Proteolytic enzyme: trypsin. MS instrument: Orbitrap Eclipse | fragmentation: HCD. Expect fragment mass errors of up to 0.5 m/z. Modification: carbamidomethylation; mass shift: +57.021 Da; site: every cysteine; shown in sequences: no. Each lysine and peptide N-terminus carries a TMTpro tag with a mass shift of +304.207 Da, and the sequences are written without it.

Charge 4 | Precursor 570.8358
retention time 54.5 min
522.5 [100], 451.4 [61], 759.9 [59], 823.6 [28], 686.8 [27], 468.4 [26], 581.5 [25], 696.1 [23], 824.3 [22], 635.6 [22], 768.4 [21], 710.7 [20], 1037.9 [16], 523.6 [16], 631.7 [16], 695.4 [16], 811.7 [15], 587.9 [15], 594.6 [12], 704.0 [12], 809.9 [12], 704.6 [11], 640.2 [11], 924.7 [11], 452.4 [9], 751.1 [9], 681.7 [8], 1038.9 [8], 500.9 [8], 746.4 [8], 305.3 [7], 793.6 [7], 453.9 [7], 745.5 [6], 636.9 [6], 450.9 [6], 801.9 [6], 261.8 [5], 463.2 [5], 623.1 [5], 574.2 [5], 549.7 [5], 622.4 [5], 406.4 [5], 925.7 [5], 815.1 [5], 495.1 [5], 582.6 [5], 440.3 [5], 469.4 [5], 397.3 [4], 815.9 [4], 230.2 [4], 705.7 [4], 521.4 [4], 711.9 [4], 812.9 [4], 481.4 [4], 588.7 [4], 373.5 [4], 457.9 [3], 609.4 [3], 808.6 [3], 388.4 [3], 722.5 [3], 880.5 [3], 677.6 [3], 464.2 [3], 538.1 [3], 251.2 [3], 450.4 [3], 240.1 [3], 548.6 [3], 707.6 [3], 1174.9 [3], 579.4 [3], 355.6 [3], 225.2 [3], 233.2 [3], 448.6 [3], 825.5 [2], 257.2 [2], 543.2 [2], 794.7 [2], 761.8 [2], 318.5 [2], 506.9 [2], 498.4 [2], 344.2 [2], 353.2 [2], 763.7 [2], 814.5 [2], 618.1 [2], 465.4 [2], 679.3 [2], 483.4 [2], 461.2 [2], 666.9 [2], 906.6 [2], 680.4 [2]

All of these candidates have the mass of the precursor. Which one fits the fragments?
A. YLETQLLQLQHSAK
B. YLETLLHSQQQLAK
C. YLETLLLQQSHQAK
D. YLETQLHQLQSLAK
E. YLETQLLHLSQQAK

Option B, YLETLLHSQQQLAK. Compare the matched b and y ions: 13 for A, 22 for B, 14 for C, 13 for D and 10 for E.

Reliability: firm, 99%
Explained peaks: 451.4 = y1, 522.5 = y2, 635.6 = y3, 763.7 = y4, 468.4 = b1, 581.5 = b2, 710.7 = b3, 811.7 = b4, 924.7 = b5, 1037.9 = b6, 1174.9 = b7, 587.9 = b7 2+, 631.7 = b8 2+, 695.4 = b9 2+, 759.9 = b10 2+, 823.6 = b11 2+, 452.4 = y1 isotope, 469.4 = b1 isotope, 523.6 = y2 isotope, 582.6 = b2 isotope, 812.9 = b4 isotope, 925.7 = b5 isotope, 1038.9 = b6 isotope